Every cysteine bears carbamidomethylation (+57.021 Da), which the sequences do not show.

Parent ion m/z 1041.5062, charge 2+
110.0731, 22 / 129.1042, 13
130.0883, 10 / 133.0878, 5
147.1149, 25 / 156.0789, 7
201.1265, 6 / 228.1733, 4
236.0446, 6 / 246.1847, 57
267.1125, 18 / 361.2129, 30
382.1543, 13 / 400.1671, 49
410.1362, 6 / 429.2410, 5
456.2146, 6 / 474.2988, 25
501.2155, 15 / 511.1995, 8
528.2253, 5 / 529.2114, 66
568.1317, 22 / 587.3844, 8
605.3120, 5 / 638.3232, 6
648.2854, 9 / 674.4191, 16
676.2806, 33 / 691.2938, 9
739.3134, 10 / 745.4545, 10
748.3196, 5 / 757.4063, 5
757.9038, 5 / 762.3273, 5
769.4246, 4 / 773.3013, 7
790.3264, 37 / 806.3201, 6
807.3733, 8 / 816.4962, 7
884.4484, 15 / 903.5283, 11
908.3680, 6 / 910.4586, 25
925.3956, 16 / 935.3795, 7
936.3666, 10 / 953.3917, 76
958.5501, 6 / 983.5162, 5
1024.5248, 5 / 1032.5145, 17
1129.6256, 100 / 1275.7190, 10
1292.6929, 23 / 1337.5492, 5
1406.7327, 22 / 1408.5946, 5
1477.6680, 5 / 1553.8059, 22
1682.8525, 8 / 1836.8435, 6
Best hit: FDHEFNYPESAASIIDVK 0.99
PTMs: none
Theoretical neutral mass: 2080.9742 Da
Bond coverage: 15 of 17
Precursor neutral mass: 2080.998 Da
Fragment matches: {"110.0731": "imm. H", "129.1042": "y1-H2O+", "130.0883": "y1-NH3+", "147.1149": "y1+", "201.1265": "int(SI)", "228.1733": "y2-H2O+", "246.1847": "y2+", "267.1125": "int(HE)", "361.2129": "y3+", "382.1543": "b3-H2O+", "400.1671": "b3+", "429.2410": "int(SIID)", "456.2146": "int(PESAA)", "474.2988": "y4+", "501.2155": "a4+", "511.1995": "b4-H2O+", "528.2253": "int(HEFN)", "529.2114": "b4+", "587.3844": "y5+", "648.2854": "a5+", "674.4191": "y6+", "676.2806": "b5+", "739.3134": "b13-H2O++", "745.4545": "y7+", "748.3196": "b13++", "762.3273": "a6+", "773.3013": "b6-NH3+", "790.3264": "b6+", "816.4962": "y8+", "903.5283": "y9+", "910.4586": "y16++", "925.3956": "a7+", "935.3795": "b7-H2O+", "936.3666": "b7-NH3+", "953.3917": "b7+", "1129.6256": "y11+", "1292.6929": "y12+", "1406.7327": "y13+", "1408.5946": "b12+", "1553.8059": "y14+", "1682.8525": "y15+", "1836.8435": "b16+"}

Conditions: The digesting enzyme was trypsin. Instrument = Q Exactive HF-X; fragmentation = HCD.